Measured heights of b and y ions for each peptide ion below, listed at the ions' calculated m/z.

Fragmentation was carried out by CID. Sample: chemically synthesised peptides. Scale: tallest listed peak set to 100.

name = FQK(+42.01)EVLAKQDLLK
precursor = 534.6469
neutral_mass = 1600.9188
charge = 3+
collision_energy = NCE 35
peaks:
260.197(1%) y2;276.134(7%) b2;372.734(2%) y6++;373.281(6%) y3;
408.253(3%) y7++;446.240(4%) b3;464.795(3%) y8++;514.329(11%) y9++;
575.282(3%) b4;578.850(9%) y10++;615.330(7%) b10++;616.366(5%) y5;
663.903(100%) y11++;671.872(2%) b11++;674.351(4%) b5;728.414(14%) b12++;
744.461(3%) y6;787.435(2%) b6;815.499(4%) y7;858.472(2%) b7;
928.583(1%) y8
//

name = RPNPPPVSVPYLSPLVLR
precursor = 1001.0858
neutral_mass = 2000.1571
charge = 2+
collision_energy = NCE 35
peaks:
368.204(14%) b3;387.271(3%) y3;521.296(3%) b10++;529.324(3%) y9++;
597.408(19%) y5;602.827(3%) b11++;659.362(6%) b6;684.440(11%) y6;
702.885(11%) b13++;751.412(6%) b14++;758.431(11%) b7;768.961(36%) y14++;
797.524(8%) y7;807.954(11%) b15++;817.487(56%) y15++;845.463(14%) b8;
857.488(11%) b16++;874.509(3%) y16++;914.030(6%) b17++;923.035(8%) y17++;
944.531(81%) b9;960.588(11%) y8;1041.584(11%) b10;1057.641(75%) y9;
1156.709(14%) y10;1204.647(19%) b11;1243.741(17%) y11;1317.731(33%) b12;
1404.763(47%) b13;1439.862(19%) y13;1536.915(19%) y14;1614.900(6%) b15;
1633.968(100%) y15;1713.969(11%) b16;1748.010(17%) y16;1827.053(28%) b17;
1845.063(36%) y17
//

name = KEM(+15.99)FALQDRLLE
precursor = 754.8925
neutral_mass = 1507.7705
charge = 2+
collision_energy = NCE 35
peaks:
258.145(3%) b2;261.145(2%) y2;387.211(2%) y6++;405.180(2%) b3;
479.272(3%) y8++;530.330(33%) y4;552.249(13%) b4;568.282(13%) b9++;
623.286(13%) b5;624.824(24%) b10++;626.324(6%) y10++;645.357(20%) y5;
681.366(100%) b11++;690.845(11%) y11++;736.370(20%) b6;773.415(23%) y6;
864.428(5%) b7;886.499(32%) y7;957.536(31%) y8;979.455(20%) b8;
1104.605(25%) y9;1135.556(2%) b9;1248.641(2%) b10;1251.640(14%) y10;
1380.683(15%) y11
//

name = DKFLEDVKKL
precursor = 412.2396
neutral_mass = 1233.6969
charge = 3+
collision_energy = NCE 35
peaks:
132.102(1%) y1;244.129(100%) b2;260.197(5%) y2;301.697(12%) y5++;
317.166(2%) b5++;366.219(4%) y6++;374.679(19%) b6++;388.292(12%) y3;
391.198(5%) b3;422.761(10%) y7++;487.360(10%) y4;488.261(4%) b8++;
496.295(53%) y8++;504.282(13%) b4;552.308(18%) b9++;560.342(3%) y9++;
602.387(6%) y5;633.324(7%) b5;731.430(11%) y6;748.351(19%) b6
//

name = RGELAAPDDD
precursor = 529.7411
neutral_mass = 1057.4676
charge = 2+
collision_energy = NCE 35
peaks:
249.072(2%) y2;343.172(1%) b3;456.257(5%) b4;461.151(82%) y4;
463.222(9%) b9++;598.331(100%) b6;603.226(3%) y6;810.410(4%) b8;
925.437(2%) b9
//

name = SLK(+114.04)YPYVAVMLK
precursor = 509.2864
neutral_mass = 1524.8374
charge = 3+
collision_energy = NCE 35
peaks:
147.113(1%) y1;201.123(13%) b2;245.657(2%) y4++;260.197(2%) y2;
281.175(4%) y5++;303.666(2%) b4++;330.709(18%) y6++;352.192(8%) b5++;
391.237(11%) y3;412.241(2%) y7++;433.724(60%) b6++;443.261(13%) b3;
460.767(26%) y8++;483.258(56%) b7++;490.306(47%) y4;518.777(6%) b8++;
542.299(24%) y9++;561.343(100%) y5;568.311(5%) b9++;606.325(19%) b4;
633.831(5%) b10++;660.411(70%) y6;663.368(71%) y10++;690.373(5%) b11++;
703.377(7%) b5;719.910(2%) y11++;823.475(7%) y7;866.441(16%) b6;
920.527(5%) y8;965.509(3%) b7
//

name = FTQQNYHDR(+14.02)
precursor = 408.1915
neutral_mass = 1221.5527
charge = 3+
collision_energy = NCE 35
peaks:
152.584(2%) y2++;189.135(3%) y1;221.114(38%) y3++;249.123(35%) b2;
302.646(3%) y4++;304.162(3%) y2;359.667(16%) y5++;377.182(2%) b3;
423.696(14%) y6++;441.220(6%) y3;460.206(1%) b7++;487.726(94%) y7++;
505.241(1%) b4;517.720(2%) b8++;538.249(100%) y8++;604.284(2%) y4;
619.283(2%) b5;718.327(1%) y5
//